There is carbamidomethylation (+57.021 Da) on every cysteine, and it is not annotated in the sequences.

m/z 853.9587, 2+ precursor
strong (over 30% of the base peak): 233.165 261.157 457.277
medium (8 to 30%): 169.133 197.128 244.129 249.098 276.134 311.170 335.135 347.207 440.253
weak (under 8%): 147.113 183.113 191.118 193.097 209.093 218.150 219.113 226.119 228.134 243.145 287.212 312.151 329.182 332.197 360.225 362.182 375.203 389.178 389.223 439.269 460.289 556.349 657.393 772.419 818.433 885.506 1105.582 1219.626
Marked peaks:
* 147.113 = y1 +K
* 360.225 = y3 +VN
* 457.277 = y4 +P
* 556.349 = y5 +V
* 657.393 = y6 +T
* 772.419 = y7 +D
* 885.506 = y8 +L
* 1105.582 = y10 +GY
* 1219.626 = y11 +N
* 261.157 = b2 +IF
* 332.197 = b3 +A
* 389.223 = b4 +G
* 244.129 = y2-NH3
* 439.269 = y4-H2O
* 440.253 = y4-NH3
* 243.145 = b2-H2O
* 233.165 = a2
* 169.133 = int VP-CO
* 191.118 = int FA-CO
* 197.128 = int VP
* 219.113 = int FA
* 228.134 = int AGV
* 276.134 = int FAG
* 311.170 = int PVN
* 335.135 = int NGY
* 375.203 = int FAGV
Peptide candidates:
1. IFAGVNGYLDTVPVNK, 99%
Elemental formula: C79H123N19O23; Precursor mass error: -0.6 ppm; Matched intensity: 82%; Bonds covered: 12 of 15; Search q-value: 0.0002; Source protein: ATP synthase subunit alpha (MMYC01_208904, A0A175VRU2)

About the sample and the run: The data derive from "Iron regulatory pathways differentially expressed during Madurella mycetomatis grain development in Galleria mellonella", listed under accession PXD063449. This one is from Madurella mycetomatis. The sample: strain: MM55; material: mycelia; treatment: iron limitation; time: 7 days; medium: iron-deplete yeast nitrogen base with glucose and glutamine, pH 6.5; extract: SDS lysate, FASP tryptic digest. Digested with trypsin. Fragmentation by HCD; spectra measured on Q Exactive.